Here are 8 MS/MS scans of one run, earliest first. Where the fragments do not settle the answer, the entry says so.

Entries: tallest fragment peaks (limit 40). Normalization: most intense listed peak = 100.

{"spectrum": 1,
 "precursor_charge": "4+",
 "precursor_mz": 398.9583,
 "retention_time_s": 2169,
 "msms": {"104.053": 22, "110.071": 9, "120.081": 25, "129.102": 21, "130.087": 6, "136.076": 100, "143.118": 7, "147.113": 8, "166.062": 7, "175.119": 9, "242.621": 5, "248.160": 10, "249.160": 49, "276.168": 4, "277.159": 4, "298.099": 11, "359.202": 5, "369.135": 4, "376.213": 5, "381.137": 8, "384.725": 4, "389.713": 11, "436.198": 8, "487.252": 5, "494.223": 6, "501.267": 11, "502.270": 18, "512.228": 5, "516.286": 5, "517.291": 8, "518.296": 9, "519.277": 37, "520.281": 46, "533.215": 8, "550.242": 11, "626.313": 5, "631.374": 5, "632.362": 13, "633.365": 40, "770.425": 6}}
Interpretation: no confident match
Observed mass: 1591.804 Da

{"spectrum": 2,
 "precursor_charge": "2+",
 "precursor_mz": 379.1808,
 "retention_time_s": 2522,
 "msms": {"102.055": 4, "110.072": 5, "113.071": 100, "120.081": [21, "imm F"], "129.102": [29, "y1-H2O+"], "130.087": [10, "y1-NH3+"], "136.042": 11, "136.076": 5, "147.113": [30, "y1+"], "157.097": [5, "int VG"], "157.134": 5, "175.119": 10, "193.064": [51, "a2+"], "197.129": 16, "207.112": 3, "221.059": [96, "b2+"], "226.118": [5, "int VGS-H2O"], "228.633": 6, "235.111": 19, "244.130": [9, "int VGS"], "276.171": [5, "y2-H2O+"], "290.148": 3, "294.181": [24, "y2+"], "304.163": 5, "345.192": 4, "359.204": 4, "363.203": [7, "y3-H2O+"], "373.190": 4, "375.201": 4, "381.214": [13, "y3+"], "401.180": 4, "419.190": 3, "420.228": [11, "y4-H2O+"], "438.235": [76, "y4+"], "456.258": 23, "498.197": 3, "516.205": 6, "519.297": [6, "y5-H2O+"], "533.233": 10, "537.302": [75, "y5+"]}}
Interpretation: GM(+31.99)VGSFK
ID confidence: 0.85
Calculated mass: 756.3476 Da
Cleavages seen: 5 of 6
From protein: Mitochondrial phosphate carrier protein (MIR1, P23641)
Position in protein: 55-61
Observed mass: 756.347 Da

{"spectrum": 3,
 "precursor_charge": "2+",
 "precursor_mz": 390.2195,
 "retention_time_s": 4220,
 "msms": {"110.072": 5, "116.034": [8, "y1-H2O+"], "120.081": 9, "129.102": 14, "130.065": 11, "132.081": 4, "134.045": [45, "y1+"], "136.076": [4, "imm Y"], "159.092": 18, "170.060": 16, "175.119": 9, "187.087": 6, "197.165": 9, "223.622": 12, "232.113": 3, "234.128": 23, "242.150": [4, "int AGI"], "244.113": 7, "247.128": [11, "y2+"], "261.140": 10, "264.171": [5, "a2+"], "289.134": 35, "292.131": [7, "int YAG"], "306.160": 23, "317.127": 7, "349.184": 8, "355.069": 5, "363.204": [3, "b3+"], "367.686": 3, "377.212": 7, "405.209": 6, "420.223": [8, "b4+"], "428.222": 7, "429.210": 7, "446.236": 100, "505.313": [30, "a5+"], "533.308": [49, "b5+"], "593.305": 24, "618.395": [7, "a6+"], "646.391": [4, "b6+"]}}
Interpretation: KYAGILD
ID confidence: 0.95
Calculated mass: 778.4225 Da
Cleavages seen: 4 of 6
From protein: ADP,ATP carrier protein 2 (PET9, P18239)
Position in protein: 66-72
Observed mass: 778.424 Da

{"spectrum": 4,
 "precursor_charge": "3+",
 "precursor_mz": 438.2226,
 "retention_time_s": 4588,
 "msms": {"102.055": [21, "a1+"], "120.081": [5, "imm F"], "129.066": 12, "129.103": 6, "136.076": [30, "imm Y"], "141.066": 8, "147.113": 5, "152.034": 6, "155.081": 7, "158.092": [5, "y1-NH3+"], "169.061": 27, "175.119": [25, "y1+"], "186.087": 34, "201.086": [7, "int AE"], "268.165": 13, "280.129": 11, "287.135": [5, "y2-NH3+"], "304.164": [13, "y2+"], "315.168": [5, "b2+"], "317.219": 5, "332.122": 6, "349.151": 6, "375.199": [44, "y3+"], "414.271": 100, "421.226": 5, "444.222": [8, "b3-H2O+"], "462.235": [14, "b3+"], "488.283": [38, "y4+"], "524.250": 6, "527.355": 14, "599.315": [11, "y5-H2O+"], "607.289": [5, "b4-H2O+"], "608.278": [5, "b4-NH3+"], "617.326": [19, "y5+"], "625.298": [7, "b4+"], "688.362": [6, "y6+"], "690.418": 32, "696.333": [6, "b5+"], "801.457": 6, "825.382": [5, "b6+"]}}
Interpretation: EK(+57.02)FYAELAER
ID confidence: 0.40
Not ruled out: (+57.02)-EKFYAELAER, probability 0.25; E(+57.02)KFYAELAER, probability 0.10
Too few site-determining ions to place the modification firmly.
Observed mass: 1311.646 Da

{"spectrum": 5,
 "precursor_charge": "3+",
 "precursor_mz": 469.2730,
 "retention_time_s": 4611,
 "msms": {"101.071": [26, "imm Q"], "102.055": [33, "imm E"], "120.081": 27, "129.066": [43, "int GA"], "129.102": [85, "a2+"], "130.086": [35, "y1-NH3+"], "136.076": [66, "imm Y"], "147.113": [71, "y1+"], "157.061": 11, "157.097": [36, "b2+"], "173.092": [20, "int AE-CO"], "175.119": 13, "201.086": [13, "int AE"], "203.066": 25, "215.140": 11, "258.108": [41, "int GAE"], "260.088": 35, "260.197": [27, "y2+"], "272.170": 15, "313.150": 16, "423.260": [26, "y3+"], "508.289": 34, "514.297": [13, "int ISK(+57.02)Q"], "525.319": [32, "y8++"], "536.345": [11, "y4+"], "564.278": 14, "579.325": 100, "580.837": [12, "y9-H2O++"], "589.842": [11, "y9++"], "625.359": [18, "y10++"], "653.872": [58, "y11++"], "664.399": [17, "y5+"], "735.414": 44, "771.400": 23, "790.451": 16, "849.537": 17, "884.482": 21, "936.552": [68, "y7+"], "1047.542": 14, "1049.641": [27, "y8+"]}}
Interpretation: VGAEISK(+57.02)QIYLK
ID confidence: 0.75
Observed mass: 1404.797 Da

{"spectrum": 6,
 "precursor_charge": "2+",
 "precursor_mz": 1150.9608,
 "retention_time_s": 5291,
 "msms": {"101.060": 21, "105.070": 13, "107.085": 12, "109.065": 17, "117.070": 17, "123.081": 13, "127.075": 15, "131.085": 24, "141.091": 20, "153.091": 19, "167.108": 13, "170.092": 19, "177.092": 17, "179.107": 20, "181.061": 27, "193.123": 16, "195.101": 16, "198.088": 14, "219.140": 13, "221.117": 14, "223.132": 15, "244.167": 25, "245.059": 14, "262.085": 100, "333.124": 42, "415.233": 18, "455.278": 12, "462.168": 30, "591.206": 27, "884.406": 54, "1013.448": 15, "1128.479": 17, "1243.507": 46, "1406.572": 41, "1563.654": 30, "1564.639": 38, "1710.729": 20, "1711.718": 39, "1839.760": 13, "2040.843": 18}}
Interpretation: unidentified
Observed mass: 2299.907 Da

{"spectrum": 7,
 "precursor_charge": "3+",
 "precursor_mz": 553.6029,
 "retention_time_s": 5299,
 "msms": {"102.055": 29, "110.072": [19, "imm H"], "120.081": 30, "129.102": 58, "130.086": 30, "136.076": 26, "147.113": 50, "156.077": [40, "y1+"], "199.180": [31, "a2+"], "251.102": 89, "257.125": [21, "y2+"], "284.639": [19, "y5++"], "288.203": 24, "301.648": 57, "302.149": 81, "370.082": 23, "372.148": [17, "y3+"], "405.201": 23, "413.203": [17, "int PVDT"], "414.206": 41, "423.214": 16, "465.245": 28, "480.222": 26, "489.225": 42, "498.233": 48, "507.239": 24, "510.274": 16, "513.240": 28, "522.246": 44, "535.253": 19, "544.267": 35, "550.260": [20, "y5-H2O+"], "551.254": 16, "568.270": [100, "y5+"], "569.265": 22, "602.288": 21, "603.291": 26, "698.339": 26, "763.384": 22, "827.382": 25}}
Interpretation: LLDTDTSM(+15.99)VVPVDTH
ID confidence: 0.75
Observed mass: 1657.787 Da

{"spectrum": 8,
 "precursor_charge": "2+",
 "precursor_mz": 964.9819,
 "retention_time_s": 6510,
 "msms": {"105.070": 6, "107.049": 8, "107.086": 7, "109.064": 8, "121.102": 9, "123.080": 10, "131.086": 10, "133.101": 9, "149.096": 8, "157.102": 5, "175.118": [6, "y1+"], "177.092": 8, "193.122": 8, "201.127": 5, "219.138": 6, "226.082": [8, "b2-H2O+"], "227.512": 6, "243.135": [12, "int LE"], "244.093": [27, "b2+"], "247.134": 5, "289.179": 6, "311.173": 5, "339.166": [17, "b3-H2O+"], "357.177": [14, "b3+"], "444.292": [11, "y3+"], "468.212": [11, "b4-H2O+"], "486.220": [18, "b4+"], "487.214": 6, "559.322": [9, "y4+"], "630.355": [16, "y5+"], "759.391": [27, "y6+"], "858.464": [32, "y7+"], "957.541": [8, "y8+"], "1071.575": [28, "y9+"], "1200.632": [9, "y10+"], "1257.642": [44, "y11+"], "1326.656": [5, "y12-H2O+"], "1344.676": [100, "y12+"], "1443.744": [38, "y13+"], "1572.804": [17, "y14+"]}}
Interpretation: ENLEVSGENVVEADLK(+27.99)R
ID confidence: 0.90
Calculated mass: 1927.9487 Da
Cleavages seen: 14 of 16
From protein: Cytochrome b-c1 complex subunit 2, mitochondrial (QCR2, P07257)
Position in protein: 183-199
Observed mass: 1927.949 Da

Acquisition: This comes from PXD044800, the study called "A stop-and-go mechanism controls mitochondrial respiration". Taxon: Saccharomyces cerevisiae. Conditions of this sample: material: mitochondria. Digest: trypsin. Instrument = Orbitrap Exploris 480.